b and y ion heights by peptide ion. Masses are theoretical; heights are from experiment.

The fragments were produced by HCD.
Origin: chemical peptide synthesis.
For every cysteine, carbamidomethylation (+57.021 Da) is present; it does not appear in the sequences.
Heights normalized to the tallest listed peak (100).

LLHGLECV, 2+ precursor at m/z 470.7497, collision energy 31
118.086 52 y1
227.175 3 b2
278.117 51 y2
332.195 12 b6(2+)
364.234 50 b3
412.210 6 b7(2+)
421.256 46 b4
534.340 49 b5
663.382 100 b6
714.324 1 y6
823.413 31 b7
827.408 2 y7

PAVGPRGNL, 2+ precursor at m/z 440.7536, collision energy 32
132.102 5 y1
169.097 73 b2
268.166 8 b3
325.187 3 b4
375.206 5 b8(2+)
556.320 17 y5
613.342 87 y6
712.410 100 y7
749.405 4 b8
783.447 90 y8

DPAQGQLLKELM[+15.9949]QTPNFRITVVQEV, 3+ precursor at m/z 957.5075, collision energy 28
118.086 33 y1
213.087 40 b2
247.129 27 y2
284.124 67 b3
375.187 53 y3
412.183 73 b4
469.204 20 b5
474.256 20 y4
597.263 33 b6
670.848 13 b12(2+)
710.347 27 b7
734.877 27 b13(2+)
785.401 47 b14(2+)
787.456 27 y7
823.431 40 b8
951.526 13 b9
1042.533 20 b18(2+)
1081.088 13 y18(2+)
1099.075 27 b19(2+)
1137.630 13 y19(2+)
1149.599 33 b20(2+)
1193.652 20 b11
1199.133 100 b21(2+)
1230.170 27 y21(2+)
1248.668 93 b22(2+)
1301.721 80 y11
1312.697 67 b23(2+)

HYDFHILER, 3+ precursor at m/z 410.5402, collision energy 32
175.119 50 y1
301.130 24 b2
304.162 16 y2
334.198 37 y5(2+)
350.646 18 b5(2+)
407.188 2 b6(2+)
407.732 12 y6(2+)
416.156 39 b3
417.246 98 y3
465.246 5 y7(2+)
530.330 100 y4
546.777 5 y8(2+)
563.225 51 b4
667.389 14 y5
700.284 12 b5
814.457 5 y6
929.484 4 y7